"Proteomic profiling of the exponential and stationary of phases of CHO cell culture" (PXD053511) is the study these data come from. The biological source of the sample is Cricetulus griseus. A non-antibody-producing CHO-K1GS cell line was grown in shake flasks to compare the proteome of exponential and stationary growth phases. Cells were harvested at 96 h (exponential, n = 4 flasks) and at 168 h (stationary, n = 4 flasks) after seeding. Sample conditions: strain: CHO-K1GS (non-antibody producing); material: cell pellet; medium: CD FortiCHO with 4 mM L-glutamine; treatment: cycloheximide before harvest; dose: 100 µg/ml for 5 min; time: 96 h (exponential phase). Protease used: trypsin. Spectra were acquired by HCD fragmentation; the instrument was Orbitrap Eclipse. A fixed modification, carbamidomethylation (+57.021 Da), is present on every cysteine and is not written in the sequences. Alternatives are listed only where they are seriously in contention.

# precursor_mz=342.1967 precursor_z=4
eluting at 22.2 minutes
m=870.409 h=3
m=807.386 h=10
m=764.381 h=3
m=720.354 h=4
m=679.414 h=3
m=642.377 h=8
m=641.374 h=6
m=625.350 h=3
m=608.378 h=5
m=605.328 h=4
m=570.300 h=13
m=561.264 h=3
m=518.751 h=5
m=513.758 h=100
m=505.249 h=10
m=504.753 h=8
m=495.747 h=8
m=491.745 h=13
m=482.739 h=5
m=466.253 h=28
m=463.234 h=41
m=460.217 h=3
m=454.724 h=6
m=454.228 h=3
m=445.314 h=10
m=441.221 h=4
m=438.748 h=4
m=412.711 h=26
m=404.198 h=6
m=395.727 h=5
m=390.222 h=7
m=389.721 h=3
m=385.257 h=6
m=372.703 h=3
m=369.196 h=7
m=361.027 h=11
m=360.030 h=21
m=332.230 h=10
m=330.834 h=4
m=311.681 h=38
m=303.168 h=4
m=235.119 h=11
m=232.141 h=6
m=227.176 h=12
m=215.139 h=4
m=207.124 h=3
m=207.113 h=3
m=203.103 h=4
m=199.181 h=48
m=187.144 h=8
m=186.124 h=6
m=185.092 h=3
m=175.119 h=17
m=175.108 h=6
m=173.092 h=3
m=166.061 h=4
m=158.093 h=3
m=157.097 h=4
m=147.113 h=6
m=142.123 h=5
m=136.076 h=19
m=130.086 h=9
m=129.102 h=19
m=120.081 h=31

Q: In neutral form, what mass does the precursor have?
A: By the relation M = (m/z − 1.00728) × 4, M is 1364.758 Da.

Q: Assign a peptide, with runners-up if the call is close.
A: ILITTSDRPHGR (confidence 0.99)

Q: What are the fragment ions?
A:
ion	m/z
y1	175.119
y2	232.141
y3	369.196
y4	466.253
y5++	311.681
y7++	412.711
y8++	463.234
y9++	513.758
y10++	570.300
b2	227.176
y1-NH3	158.093
y5-NH3	605.328
y5-NH3++	303.168
y6-NH3	720.354
y7-NH3	807.386
y7-NH3++	404.198
y8-H2O++	454.228
y8-NH3++	454.724
y9-H2O++	504.753
y9-NH3++	505.249
a2	199.181
int(TT-CO)	175.108
int(TT-H2O)	185.092
int(IT-CO)	187.144
int(TT)	203.103
int(PH-CO)	207.124
int(IT)	215.139
int(PH)	235.119
int(TSDR)	460.217
Likely co-fragmented peptide: MKETAEAYLGKK, 4+, precursor 342.94. Ions: y1 147.113, y3 332.230, y4 445.314, y5 608.378, y6 679.414